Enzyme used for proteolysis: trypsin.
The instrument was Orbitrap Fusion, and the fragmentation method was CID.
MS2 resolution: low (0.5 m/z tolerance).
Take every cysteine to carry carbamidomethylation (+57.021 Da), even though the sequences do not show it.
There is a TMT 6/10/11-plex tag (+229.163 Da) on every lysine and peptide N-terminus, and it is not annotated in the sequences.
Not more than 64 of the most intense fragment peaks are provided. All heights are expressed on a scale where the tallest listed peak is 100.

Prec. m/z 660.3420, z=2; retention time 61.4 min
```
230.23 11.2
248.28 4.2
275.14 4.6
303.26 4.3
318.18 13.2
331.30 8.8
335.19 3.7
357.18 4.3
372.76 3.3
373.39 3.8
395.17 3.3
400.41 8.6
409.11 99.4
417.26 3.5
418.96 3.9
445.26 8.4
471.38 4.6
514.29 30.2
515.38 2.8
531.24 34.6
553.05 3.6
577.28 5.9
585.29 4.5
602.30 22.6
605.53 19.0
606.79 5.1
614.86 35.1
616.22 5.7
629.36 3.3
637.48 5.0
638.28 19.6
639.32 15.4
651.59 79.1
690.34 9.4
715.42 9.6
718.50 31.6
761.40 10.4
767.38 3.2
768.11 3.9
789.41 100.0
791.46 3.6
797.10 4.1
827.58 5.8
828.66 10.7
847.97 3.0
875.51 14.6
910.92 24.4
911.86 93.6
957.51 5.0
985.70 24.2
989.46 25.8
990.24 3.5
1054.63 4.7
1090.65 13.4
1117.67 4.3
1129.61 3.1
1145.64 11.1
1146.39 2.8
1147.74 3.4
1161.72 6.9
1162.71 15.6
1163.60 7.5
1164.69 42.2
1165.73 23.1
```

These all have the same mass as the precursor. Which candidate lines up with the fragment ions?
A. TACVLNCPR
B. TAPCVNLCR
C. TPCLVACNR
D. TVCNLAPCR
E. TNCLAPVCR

Choose E, TNCLAPVCR. Matched fragment ions of the b and y series: 3 for A, 5 for B, 3 for C, 7 for D and 13 for E.

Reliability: near certain
Annotated peaks: 335.19: y2; 531.24: y4; 602.30: y5; 715.42: y6; 875.51: y7; 989.46: y8; 331.30: b1; 445.26: b2; 605.53: b3; 718.50: b4; 789.41: b5; 985.70: b7; 1145.64: b8; 318.18: y2-NH3; 514.29: y4-NH3; 585.29: y5-NH3; 303.26: a1; 577.28: a3; 761.40: a5; 1117.67: a8; 651.59: prec-H2O(2+); 515.38: y4-NH3 M+1